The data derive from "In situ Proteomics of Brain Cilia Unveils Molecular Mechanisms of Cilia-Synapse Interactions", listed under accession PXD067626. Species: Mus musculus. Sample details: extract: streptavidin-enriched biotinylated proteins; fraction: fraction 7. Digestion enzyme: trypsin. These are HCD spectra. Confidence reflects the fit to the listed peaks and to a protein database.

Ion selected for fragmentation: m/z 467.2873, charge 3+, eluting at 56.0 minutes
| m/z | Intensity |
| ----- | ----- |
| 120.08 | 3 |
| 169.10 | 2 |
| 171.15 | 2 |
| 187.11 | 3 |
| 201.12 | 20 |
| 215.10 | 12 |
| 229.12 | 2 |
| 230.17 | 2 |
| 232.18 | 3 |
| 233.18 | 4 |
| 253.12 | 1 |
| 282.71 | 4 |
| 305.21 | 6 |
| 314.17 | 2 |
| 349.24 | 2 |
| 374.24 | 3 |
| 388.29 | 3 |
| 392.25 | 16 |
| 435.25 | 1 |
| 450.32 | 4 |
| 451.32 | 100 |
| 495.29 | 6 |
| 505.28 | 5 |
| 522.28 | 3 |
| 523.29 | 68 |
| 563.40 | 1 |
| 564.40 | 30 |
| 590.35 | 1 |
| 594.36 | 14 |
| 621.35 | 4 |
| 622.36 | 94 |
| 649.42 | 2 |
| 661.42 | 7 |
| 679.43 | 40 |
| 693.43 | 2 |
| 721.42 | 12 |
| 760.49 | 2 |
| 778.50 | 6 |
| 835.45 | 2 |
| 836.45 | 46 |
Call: [TMTpro]-SMVVDLK[TMTpro]
Estimated confidence: 0.99
PTMs: a TMTpro tag on the N-terminus and a TMTpro tag on K7; Share of listed intensity explained: 92%; Bond coverage: 6 of 6; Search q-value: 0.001; Protein: Neurofibromin (Nf1, Q04690); Protein positions: 348-354; Protein's organism: Mus musculus; Cleavage: one end was not made by the enzyme; Stretches of unproven order: none
Peak annotations: 187.11: internal-VD-28, 201.12: internal-DL-28, 215.10: internal-VD, 229.12: internal-DL, 282.71: y2(2+), 305.21: cleaved tag, 314.17: internal-VVD, 392.25: b1, 451.32: y1, 495.29: a2, 505.28: b2-18, 523.29: b2, 564.40: y2, 594.36: a3, 622.36: b3, 661.42: y3-18, 679.43: y3, 693.43: a4, 721.42: b4, 760.49: y4-18, 778.50: y4, 836.45: b5